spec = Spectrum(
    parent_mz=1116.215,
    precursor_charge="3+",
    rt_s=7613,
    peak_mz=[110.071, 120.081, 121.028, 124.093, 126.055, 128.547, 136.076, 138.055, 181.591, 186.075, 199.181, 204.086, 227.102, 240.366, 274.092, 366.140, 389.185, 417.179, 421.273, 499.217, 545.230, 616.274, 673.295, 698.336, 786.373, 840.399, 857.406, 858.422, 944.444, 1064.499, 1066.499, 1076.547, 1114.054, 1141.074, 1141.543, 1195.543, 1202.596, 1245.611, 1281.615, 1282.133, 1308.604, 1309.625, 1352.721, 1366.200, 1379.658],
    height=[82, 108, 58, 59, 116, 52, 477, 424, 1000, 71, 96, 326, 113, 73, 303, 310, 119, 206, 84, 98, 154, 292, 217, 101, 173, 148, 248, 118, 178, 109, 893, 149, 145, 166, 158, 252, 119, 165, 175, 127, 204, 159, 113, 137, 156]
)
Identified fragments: 698.336: y5, 840.399: y7, 1066.499: y9, 1195.543: y10, 1308.604: y11, 1379.658: y12, 1245.611: y22²⁺, 1366.200: y25²⁺, 417.179: b4, 545.230: b5, 616.274: b6, 673.295: b7, 786.373: b8, 857.406: b9, 944.444: b10, 389.185: a4, 227.102: internal PE, 136.076: immonium Y
ID: [Gln->pyro-Glu]-QAAYQAGLASPENSEQLIIALEPEAASIYC[Carbamidomethyl]R
How sure: 90%
Modified residues: cyclisation to pyroglutamate on the N-terminus and carbamidomethylation on C30 | Formula: C146H228N38O50S | Explained intensity: 47% | Protein match: Heat shock 70 kDa protein 12A (HSPA12A, O43301) | Species: Homo sapiens | Measured neutral mass: 3345.623 Da | Residues whose order the peaks leave open: Q1-Y4, P11-I19, P23-E24, S27-R31

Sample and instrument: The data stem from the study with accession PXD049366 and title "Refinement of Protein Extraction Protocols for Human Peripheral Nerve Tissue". Biological source: Homo sapiens. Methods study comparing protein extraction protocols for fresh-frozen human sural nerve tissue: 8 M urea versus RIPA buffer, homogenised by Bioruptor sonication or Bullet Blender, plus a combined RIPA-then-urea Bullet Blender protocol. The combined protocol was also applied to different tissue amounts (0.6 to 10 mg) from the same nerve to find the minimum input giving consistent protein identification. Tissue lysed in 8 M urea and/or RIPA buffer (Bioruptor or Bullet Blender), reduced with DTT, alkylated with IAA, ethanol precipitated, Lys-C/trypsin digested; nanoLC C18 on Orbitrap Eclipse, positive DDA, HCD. Sample details: material: sural nerve tissue, fresh frozen; extract: RIPA buffer, Bullet Blender. The protein sample was treated with trypsin for digestion. The spectra come from Orbitrap Eclipse, and fragmentation was by HCD.